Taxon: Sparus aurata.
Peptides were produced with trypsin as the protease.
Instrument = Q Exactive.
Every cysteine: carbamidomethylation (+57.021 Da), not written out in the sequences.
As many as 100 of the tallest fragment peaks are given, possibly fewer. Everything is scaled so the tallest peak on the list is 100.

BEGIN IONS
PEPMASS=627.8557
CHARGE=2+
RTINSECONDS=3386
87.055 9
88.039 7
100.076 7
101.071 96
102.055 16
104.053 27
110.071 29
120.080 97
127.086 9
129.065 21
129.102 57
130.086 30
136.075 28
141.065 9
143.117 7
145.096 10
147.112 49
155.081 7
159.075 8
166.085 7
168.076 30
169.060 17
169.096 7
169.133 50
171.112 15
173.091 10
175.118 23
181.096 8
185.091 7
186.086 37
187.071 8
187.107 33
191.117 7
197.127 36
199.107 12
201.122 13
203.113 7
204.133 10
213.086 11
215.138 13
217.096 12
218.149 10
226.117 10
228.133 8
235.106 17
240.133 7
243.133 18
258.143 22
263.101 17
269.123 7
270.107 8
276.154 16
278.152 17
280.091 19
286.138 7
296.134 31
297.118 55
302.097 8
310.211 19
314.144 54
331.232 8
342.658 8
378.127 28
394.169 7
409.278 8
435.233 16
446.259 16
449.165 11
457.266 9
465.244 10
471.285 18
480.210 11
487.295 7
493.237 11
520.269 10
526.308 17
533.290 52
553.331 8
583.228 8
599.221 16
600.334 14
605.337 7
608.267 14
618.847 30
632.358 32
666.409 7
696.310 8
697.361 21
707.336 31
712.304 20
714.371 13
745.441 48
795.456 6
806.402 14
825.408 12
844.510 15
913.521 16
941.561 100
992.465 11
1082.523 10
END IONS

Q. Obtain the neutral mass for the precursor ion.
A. The m/z less the proton mass (1.00728), all multiplied by 2, is 1253.697 Da.

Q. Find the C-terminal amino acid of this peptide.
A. K, lysine.

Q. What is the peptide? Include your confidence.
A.
* QGQPVLVSGIEK [0.99]

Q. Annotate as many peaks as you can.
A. 941.56 [y9], 101.07 [a1], 129.10 [y1-H2O], 297.12 [b3-NH3], 314.14 [b3], 533.29 [y5], 169.13 [internal-PV-CO], 147.11 [y1], 745.44 [y7], 186.09 [b2], 197.13 [internal-PV], 187.11 [internal-VS], 632.36 [y6], 296.13 [b3-H2O], 130.09 [y1-NH3], 168.08 [b2-H2O], 618.85 [precursor-H2O++], 258.14 [y2-H2O], 310.21 [internal-PVL], 243.13 [internal-IE], 471.29 [y9++], 526.31 [y10-H2O++], 169.06 [b2-NH3], 276.15 [y2], 102.06 [imm(E)], 446.26 [y4], 171.11 [internal-GI], 844.51 [y8], 215.14 [internal-IE-CO], 493.24 [b5-NH3], 226.12 [internal-QP], 553.33 [internal-PVLVSG], 409.28 [internal-PVLV], 394.17 [b4-NH3], 169.10 [internal-VS-H2O], 143.12 [internal-GI-CO], 605.34 [b6-H2O]

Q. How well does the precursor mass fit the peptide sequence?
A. Referenced to the computed m/z of 627.8563, the error is -0.9 ppm.